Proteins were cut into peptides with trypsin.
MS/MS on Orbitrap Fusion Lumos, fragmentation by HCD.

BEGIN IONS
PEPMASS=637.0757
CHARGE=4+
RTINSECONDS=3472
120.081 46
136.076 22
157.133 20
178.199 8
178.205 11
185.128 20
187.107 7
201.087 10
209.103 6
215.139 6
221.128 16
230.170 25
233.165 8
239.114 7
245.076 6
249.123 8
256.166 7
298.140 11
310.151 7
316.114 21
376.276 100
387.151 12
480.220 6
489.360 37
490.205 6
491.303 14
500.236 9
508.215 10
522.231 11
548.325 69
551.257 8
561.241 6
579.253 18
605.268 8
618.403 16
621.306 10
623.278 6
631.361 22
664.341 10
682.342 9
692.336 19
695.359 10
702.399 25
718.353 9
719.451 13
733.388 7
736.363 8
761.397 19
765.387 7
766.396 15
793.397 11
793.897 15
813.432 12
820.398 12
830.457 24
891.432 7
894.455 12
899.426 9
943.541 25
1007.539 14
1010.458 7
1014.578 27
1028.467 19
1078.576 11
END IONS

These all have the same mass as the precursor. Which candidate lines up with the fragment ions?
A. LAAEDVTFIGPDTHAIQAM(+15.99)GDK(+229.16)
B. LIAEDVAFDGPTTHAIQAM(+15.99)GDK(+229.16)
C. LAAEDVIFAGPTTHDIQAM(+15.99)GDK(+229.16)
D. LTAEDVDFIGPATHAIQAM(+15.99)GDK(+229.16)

Option: A; peptide: LAAEDVTFIGPDTHAIQAM(+15.99)GDK(+229.16).

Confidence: confident
Interpreted peaks: 376.276 = y1, 491.303 = y2, 548.325 = y3, 695.359 = y4, 766.396 = y5, 894.455 = y6, 1007.539 = y7, 1078.576 = y8, 793.397 = y13++, 185.128 = b2, 256.166 = b3, 500.236 = b5, 631.361 = y4-CH4SO, 702.399 = y5-CH4SO, 830.457 = y6-CH4SO, 943.541 = y7-CH4SO, 1014.578 = y8-CH4SO, 761.397 = y13-CH4SO++, 682.342 = b7-H2O, 157.133 = a2, 310.151 = int THA, 316.114 = int AED, 387.151 = int AAED, 522.231 = int PDTHA, 120.081 = immonium F, 230.170 = cleaved tag, 793.897 = y13++ iso1